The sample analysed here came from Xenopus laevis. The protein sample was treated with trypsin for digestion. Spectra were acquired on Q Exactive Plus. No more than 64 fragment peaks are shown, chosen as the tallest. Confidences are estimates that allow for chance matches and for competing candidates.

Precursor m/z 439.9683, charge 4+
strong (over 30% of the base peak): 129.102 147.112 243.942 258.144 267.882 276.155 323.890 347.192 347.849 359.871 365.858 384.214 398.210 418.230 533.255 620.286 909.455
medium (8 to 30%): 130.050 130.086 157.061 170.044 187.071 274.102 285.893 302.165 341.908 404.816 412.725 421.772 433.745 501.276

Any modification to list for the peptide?
The answer is no.

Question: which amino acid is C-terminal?
Lysine, symbol K.

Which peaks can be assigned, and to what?
y1 = 147.11 | y2 = 276.16 | y3 = 347.19 | y4 = 418.23 | y5 = 533.26 | y6 = 620.29 | b4 = 501.28 | b6++ = 398.21 | y1-H2O = 129.10 | y1-NH3 = 130.09 | y2-H2O = 258.14 | int. GE = 187.07 | int. GES = 274.10

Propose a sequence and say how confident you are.
1. RKTDFFVGGESDAAEK (confident, 99%)

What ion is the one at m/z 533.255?
m/z 533.255: y5, the last 5 residues (DAAEK), charge 1+.

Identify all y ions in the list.
y1, y2, y3, y4, y5 and y6.

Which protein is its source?
Nuclear migration protein nudC (XELAEV_18015072mg, A0A974HVR8), residues 82 to 97; the same sequence is also encoded elsewhere (other genes: 1).

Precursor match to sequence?
The m/z calculates to 439.9680, so the error is +0.7 ppm.